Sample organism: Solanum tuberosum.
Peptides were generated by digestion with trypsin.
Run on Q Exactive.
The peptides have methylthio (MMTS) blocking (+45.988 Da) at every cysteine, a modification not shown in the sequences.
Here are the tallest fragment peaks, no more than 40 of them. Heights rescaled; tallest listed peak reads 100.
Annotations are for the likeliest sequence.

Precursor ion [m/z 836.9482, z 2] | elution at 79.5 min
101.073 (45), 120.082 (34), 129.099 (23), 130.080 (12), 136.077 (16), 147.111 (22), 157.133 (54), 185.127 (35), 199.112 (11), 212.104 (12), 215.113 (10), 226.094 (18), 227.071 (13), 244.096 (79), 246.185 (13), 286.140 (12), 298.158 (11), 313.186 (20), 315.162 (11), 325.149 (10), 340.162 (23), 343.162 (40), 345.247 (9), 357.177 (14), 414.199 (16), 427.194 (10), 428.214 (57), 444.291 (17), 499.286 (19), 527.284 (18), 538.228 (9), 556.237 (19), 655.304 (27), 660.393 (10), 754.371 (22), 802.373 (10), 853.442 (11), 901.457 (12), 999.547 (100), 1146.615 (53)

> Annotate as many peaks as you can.
120.082 is immonium F, 147.111 is y1, 157.133 is a2, 185.127 is b2, 212.104 is int. PN, 246.185 is y2, 313.186 is b3, 340.162 is int. PNQ, 343.162 is int. QDV, 345.247 is y3, 357.177 is int. IQD, 427.194 is int. PNQS, 428.214 is b4, 499.286 is a5, 527.284 is b5, 556.237 is int. PNQSE, 655.304 is int. PNQSEV, 660.393 is y6, 754.371 is b7-17, 999.547 is y9, 1146.615 is y10

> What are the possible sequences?
#1 AIQDVFPNQSEVVVK [99%]

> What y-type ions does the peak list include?
y1, y2, y3, y6, y9 and y10.